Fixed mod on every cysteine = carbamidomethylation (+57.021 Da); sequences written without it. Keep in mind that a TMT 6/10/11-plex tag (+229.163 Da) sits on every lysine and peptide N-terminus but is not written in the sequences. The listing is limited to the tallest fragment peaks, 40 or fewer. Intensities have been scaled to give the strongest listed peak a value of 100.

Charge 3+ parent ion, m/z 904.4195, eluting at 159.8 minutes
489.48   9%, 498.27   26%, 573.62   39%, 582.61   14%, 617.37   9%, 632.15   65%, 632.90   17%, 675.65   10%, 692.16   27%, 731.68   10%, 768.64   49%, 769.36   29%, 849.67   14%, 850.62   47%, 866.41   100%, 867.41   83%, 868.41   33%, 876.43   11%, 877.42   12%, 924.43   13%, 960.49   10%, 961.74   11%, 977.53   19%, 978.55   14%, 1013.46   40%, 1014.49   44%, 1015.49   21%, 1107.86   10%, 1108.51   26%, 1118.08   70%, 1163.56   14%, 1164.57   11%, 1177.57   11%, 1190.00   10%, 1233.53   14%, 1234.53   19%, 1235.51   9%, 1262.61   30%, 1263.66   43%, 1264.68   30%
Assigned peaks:
498.27: y3 +YCR
769.36: y6 +DGV
866.41: y7 +P
1013.46: y8 +F
1233.53: y10 +GY
617.37: b4
876.43: b6 +MQ
977.53: b7 +T
1163.56: b8 +W
1262.61: b9 +V
675.65: b10(2+) +S
768.64: b12(2+) +EG
1107.86: b18(2+)
960.49: b7-NH3
489.48: b7(2+) or b3
978.55: b7 M+1
1164.57: b8 M+1
Ranked matches: {"TSAQMQTWVSEGYFPDGVYCR": "99%"}
Calculated mass: 2710.2359 Da; Explained intensity: 38%; Bond coverage: 12 of 20; Precursor neutral mass: 2710.237 Da; Termini: one end was not made by the enzyme; Order not shown by the fragments: T1-Q4, M5-Q6, D16-V18, Y19-R21

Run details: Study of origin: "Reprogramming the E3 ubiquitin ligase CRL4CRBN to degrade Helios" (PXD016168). The sample was sourced from Homo sapiens. Sample conditions: run type: fraction series; strain: Jurkat; material: cells; health: T-cell acute lymphoblastic leukemia cell line; time: 4 hours; tmt channels: vehicle (DMSO) x3, ALV1 1 µM, ALV2 1 µM; fraction: 1. The digest was prepared with trypsin. Acquisition: CID on Orbitrap Fusion Lumos. Low-resolution MS/MS; allow 0.5 m/z on fragment masses.